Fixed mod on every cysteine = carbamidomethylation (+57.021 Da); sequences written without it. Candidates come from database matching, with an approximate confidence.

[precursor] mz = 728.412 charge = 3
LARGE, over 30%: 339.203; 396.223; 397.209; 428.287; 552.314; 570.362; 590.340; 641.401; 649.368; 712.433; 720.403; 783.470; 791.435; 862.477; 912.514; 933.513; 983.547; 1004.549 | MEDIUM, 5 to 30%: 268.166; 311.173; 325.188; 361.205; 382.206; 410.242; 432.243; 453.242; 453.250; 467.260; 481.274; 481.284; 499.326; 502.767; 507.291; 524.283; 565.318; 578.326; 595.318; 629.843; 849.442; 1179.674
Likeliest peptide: AAAPAAAPVAAAAPVAEAAAAAPALK (confidence 0.99)
Modified residues: none; Calculated mass: 2182.2110 Da; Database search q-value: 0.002; Source protein: Biotin carboxyl carrier protein of acetyl-CoA carboxylase (ID616_03215, A0ABD7BEA7); Cleavage: one end was not made by the enzyme; Residues whose order the peaks leave open: A1-P4, P8-V9, P14-V15, P23-K26
Fragment annotation: 268.166 APV internal, 311.173 b4, 339.203 AAPV internal, 382.206 b5, 397.209 PVAE internal, 410.242 PVAAA internal, 428.287 y4, 453.242 b6, 481.274 PVAAAA internal, 499.326 y5, 507.291 PAAAPV internal, 524.283 b7, 570.362 y6, 590.340 y13++, 641.401 y7, 712.433 y8, 720.403 b9, 783.470 y9, 791.435 b10, 862.477 b11, 912.514 y10, 933.513 b12, 983.547 y11, 1004.549 b13, 1179.674 y13

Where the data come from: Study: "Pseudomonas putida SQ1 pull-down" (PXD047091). Material from Pseudomonas putida was analysed. Sample details: strain: SQ1; material: cell lysate; medium: sulfoquinovose; extract: streptavidin pull-down, on-bead digest. Peptides were generated by digestion with trypsin. The experiment used Bruker Daltonics timsTOF series as its mass spectrometer.